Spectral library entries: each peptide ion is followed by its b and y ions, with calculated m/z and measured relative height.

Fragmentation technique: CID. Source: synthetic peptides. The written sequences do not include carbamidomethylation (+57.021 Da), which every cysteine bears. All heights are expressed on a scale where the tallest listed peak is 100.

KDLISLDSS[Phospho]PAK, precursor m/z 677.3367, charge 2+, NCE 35
* 244.129[28] <b2>
* 315.203[43] <y3>
* 342.634[3] <y6++>
* 357.213[21] <b3>
* 393.224[5] <b7++>
* 399.176[4] <y7++>
* 436.740[4] <b8++>
* 442.692[6] <y8++>
* 470.297[36] <b4>
* 482.201[7] <y4>
* 499.234[6] <y9++>
* 520.239[10] <b9++>
* 557.329[56] <b5>
* 569.233[63] <y5>
* 604.284[12] <b11++>
* 613.289[71] <y11++>
* 670.413[16] <b6>
* 684.260[9] <y6>
* 785.440[62] <b7>
* 797.344[31] <y7>
* 872.472[3] <b8>
* 884.376[100] <y8>
* 997.460[24] <y9>
* 1039.471[11] <b9>
* 1110.544[52] <y10>
* 1136.523[1] <b10>
* 1207.561[16] <b11>
* 1225.571[34] <y11>

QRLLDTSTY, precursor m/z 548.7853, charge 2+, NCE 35
* 182.081[46] <y1>
* 283.129[60] <y2>
* 285.167[12] <b2>
* 364.208[8] <b6++>
* 370.161[19] <y3>
* 398.251[21] <b3>
* 407.725[4] <b7++>
* 458.248[73] <b8++>
* 471.209[29] <y4>
* 511.335[65] <b4>
* 586.235[25] <y5>
* 626.362[67] <b5>
* 699.320[6] <y6>
* 727.410[58] <b6>
* 812.404[12] <y7>
* 814.442[79] <b7>
* 915.489[100] <b8>

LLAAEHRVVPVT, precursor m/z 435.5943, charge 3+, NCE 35
* 227.175[4] <b2>
* 316.187[2] <y3>
* 396.230[3] <b7++>
* 495.298[13] <b9++>
* 539.804[14] <y10++>
* 543.825[7] <b10++>
* 593.359[100] <b11++>
* 596.346[1] <y11++>

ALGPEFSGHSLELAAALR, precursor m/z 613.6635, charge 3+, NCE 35
* 185.128[3] <b2>
* 242.150[2] <b3>
* 288.203[2] <y2>
* 359.240[7] <y3>
* 430.277[20] <y4>
* 501.314[16] <y5>
* 540.812[2] <y10++>
* 548.775[5] <b11++>
* 569.322[4] <y11++>
* 669.838[8] <b13++>
* 686.373[6] <y13++>
* 705.357[15] <b14++>
* 740.875[7] <b15++>
* 743.441[7] <y7>
* 750.894[3] <y14++>
* 776.394[4] <b16++>
* 799.420[19] <y15++>
* 827.931[100] <y16++>
* 832.936[2] <b17++>
* 856.525[1] <y8>
* 943.557[2] <y9>
* 1225.585[1] <b12>

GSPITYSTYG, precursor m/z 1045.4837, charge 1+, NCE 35
* 456.245[5] <b5>
* 590.246[7] <y5>
* 619.309[27] <b6>
* 691.293[12] <y6>
* 706.341[15] <b7>
* 807.388[24] <b8>
* 901.430[37] <y8>
* 970.452[100] <b9>

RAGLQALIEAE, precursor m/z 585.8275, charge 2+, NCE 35
* 219.098[11] <y2>
* 348.140[15] <y3>
* 355.719[5] <b7++>
* 398.251[2] <b4>
* 412.261[9] <b8++>
* 461.224[17] <y4>
* 476.782[32] <b9++>
* 512.301[100] <b10++>
* 526.310[6] <b5>
* 574.308[5] <y5>
* 597.347[5] <b6>
* 645.345[4] <y6>
* 710.431[32] <b7>
* 773.404[2] <y7>
* 823.515[60] <b8>
* 952.557[34] <b9>
* 1023.595[14] <b10>

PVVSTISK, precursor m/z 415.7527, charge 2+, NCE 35
* 147.113[1] <y1>
* 197.128[37] <b2>
* 234.145[4] <y2>
* 296.197[8] <b3>
* 347.229[1] <y3>
* 383.229[2] <b4>
* 448.277[3] <y4>
* 535.309[25] <y5>
* 634.377[100] <y6>
* 733.445[16] <y7>